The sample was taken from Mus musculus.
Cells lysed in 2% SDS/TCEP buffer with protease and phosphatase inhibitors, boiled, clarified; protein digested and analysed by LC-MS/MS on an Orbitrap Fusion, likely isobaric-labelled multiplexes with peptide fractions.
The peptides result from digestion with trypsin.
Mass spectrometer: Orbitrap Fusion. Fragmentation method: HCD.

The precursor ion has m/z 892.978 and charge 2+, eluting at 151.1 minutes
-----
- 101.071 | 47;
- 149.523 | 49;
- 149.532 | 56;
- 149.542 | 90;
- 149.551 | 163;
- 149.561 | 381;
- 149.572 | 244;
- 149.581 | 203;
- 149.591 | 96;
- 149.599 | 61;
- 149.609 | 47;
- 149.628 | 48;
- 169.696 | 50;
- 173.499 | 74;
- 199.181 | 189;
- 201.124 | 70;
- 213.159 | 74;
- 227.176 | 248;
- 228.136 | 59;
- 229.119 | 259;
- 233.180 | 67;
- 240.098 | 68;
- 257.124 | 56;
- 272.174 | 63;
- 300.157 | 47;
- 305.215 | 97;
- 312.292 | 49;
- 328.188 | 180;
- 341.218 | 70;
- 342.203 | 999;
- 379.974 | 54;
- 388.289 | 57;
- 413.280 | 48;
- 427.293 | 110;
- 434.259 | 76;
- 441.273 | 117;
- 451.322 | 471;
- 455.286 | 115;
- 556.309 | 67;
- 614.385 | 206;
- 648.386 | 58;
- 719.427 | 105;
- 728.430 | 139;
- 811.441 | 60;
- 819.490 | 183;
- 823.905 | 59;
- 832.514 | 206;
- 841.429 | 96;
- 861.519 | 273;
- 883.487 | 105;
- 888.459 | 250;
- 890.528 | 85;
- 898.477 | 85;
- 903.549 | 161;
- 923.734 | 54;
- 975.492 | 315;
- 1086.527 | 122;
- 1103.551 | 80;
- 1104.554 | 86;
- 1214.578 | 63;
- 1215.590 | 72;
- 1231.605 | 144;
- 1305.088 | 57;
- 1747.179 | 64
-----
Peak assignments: {"451.322": "y1 +K(tmtpro)", "614.385": "y2 +Y", "728.430": "y3 +N", "888.459": "y4 +C(cam)", "975.492": "y5 +S", "1103.551": "y6 +Q", "1231.605": "y7 +Q", "227.176": "b2 +LL", "342.203": "b3 +D", "455.286": "b4 +L", "1086.527": "y6-NH3", "1214.578": "y7-NH3", "199.181": "a2", "427.293": "a4", "328.188": "internal-DLV", "341.218": "internal-LVQ", "441.273": "internal-LDLV", "101.071": "Imm-Q", "305.215": "cleaved tag", "1104.554": "y6 isotope", "1215.590": "y7-NH3 isotope"}
Proposed peptides:
- LLDLVQQSC(cam)NYK(tmtpro) (0.99)
Mods: carbamidomethylation on C9 and a TMTpro tag on K12 | Cleavages seen: 10 of 11 | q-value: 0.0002 | Organism: Mus musculus | Observed mass: 1783.941 Da